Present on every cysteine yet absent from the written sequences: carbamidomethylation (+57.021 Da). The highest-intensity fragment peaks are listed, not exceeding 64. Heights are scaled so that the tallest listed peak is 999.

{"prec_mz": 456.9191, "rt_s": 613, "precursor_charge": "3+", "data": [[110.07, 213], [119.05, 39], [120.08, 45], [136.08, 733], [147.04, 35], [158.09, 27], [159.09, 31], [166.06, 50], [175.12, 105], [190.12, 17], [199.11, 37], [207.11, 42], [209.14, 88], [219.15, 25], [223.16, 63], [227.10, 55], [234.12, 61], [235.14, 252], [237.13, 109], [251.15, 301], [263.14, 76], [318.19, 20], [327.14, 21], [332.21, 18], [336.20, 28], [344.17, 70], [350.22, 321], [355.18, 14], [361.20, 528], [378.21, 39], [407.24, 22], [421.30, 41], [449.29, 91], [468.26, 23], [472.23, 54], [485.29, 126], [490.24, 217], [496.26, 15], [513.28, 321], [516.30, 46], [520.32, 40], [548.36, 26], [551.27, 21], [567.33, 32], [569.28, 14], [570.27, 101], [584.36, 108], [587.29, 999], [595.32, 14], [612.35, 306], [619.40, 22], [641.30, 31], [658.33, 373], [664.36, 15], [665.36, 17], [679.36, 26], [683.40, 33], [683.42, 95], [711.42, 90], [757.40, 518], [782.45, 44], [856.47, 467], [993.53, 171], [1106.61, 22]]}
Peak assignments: 175.12 (y1); 361.20 (y2); 490.24 (y3); 587.29 (y4); 658.33 (y5); 757.40 (y6); 856.47 (y7); 993.53 (y8); 1106.61 (y9); 263.14 (b2); 513.28 (b4); 612.35 (b5); 711.42 (b6); 782.45 (b7); 158.09 (y1-17); 344.17 (y2-17); 472.23 (y3-18); 569.28 (y4-18); 570.27 (y4-17); 641.30 (y5-17); 235.14 (a2); 485.29 (a4); 584.36 (a5); 683.42 (a6); 199.11 (int. PE-28); 209.14 (int. HV-28); 223.16 (int. LH-28); 227.10 (int. PE); 237.13 (int. HV); 251.15 (int. LH); 336.20 (int. HVV); 350.22 (int. VLH); 407.24 (int. HVVA); 449.29 (int. VLHV); 110.07 (immonium H); 136.08 (immonium Y); 159.09 (immonium W)
Best match: YVLHVVAPEWR
Match confidence: 99%
Chemical formula: C66H97N17O15
Calculated monoisotopic mass: 1367.7350 Da
Matched intensity: 90%
Bonds covered: 9 of 10
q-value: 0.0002
Residues the ladder does not order: Y1-V2

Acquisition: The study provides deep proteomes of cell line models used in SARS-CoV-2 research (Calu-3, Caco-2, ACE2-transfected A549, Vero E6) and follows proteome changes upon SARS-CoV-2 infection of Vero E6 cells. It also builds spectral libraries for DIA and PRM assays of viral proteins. Conditions of this sample: material: cells. The digesting enzyme was trypsin. Instrument used: Orbitrap Fusion Lumos.